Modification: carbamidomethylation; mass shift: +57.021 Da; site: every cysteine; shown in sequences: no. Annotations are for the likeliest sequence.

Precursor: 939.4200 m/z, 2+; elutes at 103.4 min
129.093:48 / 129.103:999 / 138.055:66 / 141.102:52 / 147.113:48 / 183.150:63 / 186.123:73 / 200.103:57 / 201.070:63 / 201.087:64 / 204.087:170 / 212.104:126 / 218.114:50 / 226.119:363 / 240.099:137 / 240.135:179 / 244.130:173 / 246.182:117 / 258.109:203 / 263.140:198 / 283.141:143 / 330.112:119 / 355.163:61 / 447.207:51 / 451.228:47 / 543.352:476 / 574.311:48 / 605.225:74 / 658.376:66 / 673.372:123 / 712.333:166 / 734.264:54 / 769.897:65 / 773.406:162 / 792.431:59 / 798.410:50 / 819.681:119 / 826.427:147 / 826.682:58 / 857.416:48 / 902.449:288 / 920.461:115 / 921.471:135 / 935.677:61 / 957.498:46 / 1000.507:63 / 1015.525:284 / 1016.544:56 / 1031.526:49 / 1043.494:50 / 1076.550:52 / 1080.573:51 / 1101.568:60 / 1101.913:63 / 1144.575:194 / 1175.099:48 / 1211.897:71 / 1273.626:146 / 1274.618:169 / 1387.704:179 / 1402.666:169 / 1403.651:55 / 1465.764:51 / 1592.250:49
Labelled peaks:
y1: 147.113
y2: 246.182
y5: 543.352
y6: 658.376
y7: 773.406
y8: 902.449
y9: 1015.525
y10: 1144.575
y11: 1273.626
y12: 1402.666
b5: 605.225
b6: 734.264
y1-18: 129.103
b2-18: 201.070
b3-18: 330.112
y11 iso1: 1274.618
Call: MSEQEEELEDDPTVVK (confident)
Modified residues: none | Chemical formula: C77H124N18O34S | Monoisotopic mass: 1876.8248 Da | Precursor error: +0.3 ppm | Explained intensity: 43% | Cleavages seen: 10 of 15 | From protein: Mitochondrial transcription rescue factor 1 (MTRES1, Q9P0P8)

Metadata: Sample species: Homo sapiens. Sample conditions: material: glioblastoma cell line cells. Precursor fragmentation: HCD.